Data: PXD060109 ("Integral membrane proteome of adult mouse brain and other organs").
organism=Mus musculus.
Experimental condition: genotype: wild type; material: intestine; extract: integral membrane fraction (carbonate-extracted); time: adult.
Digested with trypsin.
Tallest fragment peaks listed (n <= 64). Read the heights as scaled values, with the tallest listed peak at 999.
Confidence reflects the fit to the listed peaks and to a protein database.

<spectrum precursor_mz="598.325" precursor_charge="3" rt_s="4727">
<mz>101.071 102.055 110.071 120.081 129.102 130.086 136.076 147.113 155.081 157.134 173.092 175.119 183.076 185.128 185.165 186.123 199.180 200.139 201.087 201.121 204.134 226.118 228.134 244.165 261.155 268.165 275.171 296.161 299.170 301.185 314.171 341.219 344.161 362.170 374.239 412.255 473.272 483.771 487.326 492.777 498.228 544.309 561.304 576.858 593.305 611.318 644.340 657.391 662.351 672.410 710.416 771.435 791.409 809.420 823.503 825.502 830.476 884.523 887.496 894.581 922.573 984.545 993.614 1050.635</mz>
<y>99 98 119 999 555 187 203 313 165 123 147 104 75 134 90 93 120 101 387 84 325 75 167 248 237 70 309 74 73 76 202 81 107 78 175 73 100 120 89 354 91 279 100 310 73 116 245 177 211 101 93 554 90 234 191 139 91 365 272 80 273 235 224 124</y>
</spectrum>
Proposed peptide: KATPYTFPGGTGQIINK - almost certain
Modifications: none
Molecular formula: C82H129N21O24
Calculated mass: 1791.9519 Da
Protein match: Polypeptide N-acetylgalactosaminyltransferase 1 (Galnt1, O08912)
Position in protein: 348-364
Organism: Mus musculus
Order not fixed by the main ion series: K1-A2, P4-Y5, G10-T11, G12-Q13
Fragment assignments: 147.113 -> y1 | 261.155 -> y2 | 374.239 -> y3 | 487.326 -> y4 | 244.165 -> y4++ | 672.410 -> y6 | 830.476 -> y8 | 887.496 -> y9 | 984.545 -> y10 | 492.777 -> y10++ | 200.139 -> b2 | 301.185 -> b3 | 561.304 -> b5 | 662.351 -> b6 | 809.420 -> b7 | 129.102 -> y1-H2O | 130.086 -> y1-NH3 | 483.771 -> y10-H2O++ | 644.340 -> b6-H2O | 791.409 -> b7-H2O | 299.170 -> GQI internal | 341.219 -> IIN internal | 344.161 -> TPY-H2O internal | 362.170 -> TPY internal | 412.255 -> GQII internal | 498.228 -> PGGTGQ internal | 101.071 -> immonium Q | 120.081 -> immonium F | 136.076 -> immonium Y
Probably mixed in: TPIRLELVAGK, charge 2, m/z 598.87; its peaks: 204.134 -> y2 | 275.171 -> y3 | 710.416 -> b6 | 823.503 -> b7 | 922.573 -> b8 | 993.614 -> b9 | 1050.635 -> b10